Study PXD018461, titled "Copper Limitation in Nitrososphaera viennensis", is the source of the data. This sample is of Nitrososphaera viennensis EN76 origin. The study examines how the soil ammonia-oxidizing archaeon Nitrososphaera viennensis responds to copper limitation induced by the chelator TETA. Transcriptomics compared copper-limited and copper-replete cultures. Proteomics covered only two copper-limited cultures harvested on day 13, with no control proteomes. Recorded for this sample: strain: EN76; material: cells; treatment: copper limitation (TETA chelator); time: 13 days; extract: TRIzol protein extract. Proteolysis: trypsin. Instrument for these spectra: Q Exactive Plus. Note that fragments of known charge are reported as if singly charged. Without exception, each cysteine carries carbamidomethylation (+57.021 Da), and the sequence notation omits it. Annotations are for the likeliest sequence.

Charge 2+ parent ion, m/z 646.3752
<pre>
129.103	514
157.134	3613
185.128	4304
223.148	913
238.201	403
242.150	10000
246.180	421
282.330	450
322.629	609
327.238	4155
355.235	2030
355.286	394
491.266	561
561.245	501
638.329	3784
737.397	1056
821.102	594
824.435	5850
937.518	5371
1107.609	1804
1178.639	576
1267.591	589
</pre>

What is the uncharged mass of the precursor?
The calculation (m/z − 1.00728) × 2 returns 1290.736 Da.

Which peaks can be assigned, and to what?
y2 +VK 246.18, y5 +GGM 491.27, y6 +F 638.33, y7 +V 737.40, y8 +S 824.44, y9 +L 937.52, y11 +GL 1107.61, y12 +A 1178.64, b2 +LA 185.13, b3 +G 242.15, b4 +L 355.24, y1-H2O 129.10, a2 157.13, a4 327.24

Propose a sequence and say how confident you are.
LAGLLSVFGGMVK - 0.99

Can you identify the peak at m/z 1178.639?
Identity of m/z 1178.639: y12 - the last 12 residues (AGLLSVFGGMVK), charge 1+.

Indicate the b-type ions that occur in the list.
b2, b3 and b4.

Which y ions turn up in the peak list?
y2, y5, y6, y7, y8, y9, y11 and y12.